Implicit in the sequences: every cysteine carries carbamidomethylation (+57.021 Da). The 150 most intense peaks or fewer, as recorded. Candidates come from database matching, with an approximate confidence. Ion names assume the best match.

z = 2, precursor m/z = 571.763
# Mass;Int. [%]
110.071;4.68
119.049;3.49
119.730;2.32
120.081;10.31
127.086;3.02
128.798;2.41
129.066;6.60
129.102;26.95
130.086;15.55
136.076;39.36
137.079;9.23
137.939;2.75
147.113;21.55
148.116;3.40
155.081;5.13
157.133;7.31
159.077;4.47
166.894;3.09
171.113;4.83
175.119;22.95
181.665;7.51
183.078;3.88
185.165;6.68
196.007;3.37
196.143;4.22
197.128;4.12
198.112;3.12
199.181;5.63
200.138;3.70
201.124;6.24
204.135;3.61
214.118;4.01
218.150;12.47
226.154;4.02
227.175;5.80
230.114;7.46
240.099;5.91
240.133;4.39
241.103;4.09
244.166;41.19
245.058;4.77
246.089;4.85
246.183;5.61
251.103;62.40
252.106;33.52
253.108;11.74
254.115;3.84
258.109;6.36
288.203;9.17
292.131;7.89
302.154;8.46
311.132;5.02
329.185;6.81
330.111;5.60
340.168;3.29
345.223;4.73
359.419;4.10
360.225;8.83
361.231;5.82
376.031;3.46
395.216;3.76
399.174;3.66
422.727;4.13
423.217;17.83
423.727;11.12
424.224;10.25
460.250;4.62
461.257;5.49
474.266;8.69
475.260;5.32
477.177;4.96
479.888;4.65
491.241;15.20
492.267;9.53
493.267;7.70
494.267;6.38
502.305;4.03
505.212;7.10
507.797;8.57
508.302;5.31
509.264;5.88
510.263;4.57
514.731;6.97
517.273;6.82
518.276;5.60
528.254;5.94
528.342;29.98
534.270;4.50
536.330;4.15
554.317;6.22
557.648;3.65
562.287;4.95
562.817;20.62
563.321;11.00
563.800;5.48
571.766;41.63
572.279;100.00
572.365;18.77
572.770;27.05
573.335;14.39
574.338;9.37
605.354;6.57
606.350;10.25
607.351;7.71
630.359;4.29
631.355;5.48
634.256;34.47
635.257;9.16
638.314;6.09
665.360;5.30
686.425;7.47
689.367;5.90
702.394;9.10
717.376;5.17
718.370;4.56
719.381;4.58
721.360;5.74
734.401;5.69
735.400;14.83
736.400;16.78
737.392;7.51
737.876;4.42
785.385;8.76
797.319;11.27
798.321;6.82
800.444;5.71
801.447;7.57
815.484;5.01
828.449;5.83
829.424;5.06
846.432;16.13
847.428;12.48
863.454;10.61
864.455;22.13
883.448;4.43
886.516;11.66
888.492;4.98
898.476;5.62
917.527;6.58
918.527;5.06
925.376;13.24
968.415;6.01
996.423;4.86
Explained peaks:
* 147.11 = y1
* 218.15 = y2
* 638.31 = y5
* 785.39 = y6
* 898.48 = y7
* 245.06 = b2
* 505.21 = b4
* 634.26 = b5
* 797.32 = b6
* 925.38 = b7
* 996.42 = b8
* 129.10 = y1-H2O
* 130.09 = y1-NH3
* 200.14 = y2-H2O
* 201.12 = y2-NH3
* 329.19 = y3-NH3
* 968.42 = a8
* 571.77 = p 2+
* 120.08 = imm F
* 136.08 = imm Y
* 137.08 = imm Y isotope
* 148.12 = y1 isotope
* 635.26 = b5 isotope
* 798.32 = b6 isotope
Leading candidate: M[+15.9949]D[-18.0106]LFEYQAK (confidence 90%)
Monoisotopic mass: 1141.5114 Da | Bond coverage: 7 of 8 | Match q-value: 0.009 | Source protein: Succinate--CoA ligase [ADP-forming] subunit beta (sucC, P9WGC5) | Location: 1-9 | Protein's organism: Mycobacterium tuberculosis | Residues whose order the peaks leave open: M1-D2

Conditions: Sampled organism(s): Mycobacterium tuberculosis H37Rv. Protein cleavage by trypsin. Acquisition instrument: Orbitrap Eclipse.